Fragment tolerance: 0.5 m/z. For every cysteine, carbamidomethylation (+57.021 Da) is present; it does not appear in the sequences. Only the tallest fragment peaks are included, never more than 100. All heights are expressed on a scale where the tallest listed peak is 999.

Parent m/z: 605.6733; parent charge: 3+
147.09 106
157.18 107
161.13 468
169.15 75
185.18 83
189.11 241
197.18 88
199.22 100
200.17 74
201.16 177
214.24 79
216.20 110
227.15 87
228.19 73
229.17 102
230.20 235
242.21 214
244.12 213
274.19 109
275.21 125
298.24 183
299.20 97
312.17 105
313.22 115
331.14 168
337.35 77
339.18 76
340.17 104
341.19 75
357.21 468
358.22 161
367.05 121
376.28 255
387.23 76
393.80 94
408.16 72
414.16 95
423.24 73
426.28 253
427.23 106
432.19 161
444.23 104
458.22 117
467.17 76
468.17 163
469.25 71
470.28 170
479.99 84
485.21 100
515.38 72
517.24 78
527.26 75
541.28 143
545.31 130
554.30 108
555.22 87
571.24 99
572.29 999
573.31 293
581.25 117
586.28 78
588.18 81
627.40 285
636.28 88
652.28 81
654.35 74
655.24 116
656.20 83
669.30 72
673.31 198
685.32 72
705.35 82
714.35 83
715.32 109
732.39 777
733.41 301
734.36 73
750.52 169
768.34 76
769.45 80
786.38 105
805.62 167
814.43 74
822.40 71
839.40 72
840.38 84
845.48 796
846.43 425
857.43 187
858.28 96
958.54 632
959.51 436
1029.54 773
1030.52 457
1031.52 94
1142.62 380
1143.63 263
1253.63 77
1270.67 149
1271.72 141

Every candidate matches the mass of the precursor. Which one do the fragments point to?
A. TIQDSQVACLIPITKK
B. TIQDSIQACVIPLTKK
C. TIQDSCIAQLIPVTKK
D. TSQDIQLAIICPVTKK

D, that is, TSQDIQLAIICPVTKK. Number of matched b and y ions: 13 for A, 15 for B, 12 for C and 22 for D.

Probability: 99%
What each peak is: 572.29 y5 or y10^2, 845.48 y7, 732.39 y6, 1029.54 y9, 958.54 y8, 161.13 a2, 1030.52 y9 M+1, 959.51 y8 M+1, 846.43 y7 M+1, 1142.62 y10, 733.41 y6 M+1, 1143.63 y10 M+1, 376.28 y3, 189.11 b2, 673.31 b6, 857.43 b8 or y15^2, 432.19 b4, 1270.67 y11, 1271.72 y11 M+1, 545.31 b5, 275.21 y2, 715.32 y6-NH3, 147.09 y1, 786.38 b7, 414.16 b4-H2O, 479.99 y8^2, 714.35 y6-H2O, 517.24 a5, 768.34 b7-H2O, 527.26 b5-H2O, 814.43 y14^2, 423.24 y7^2, 515.38 y9^2, 839.40 b8-H2O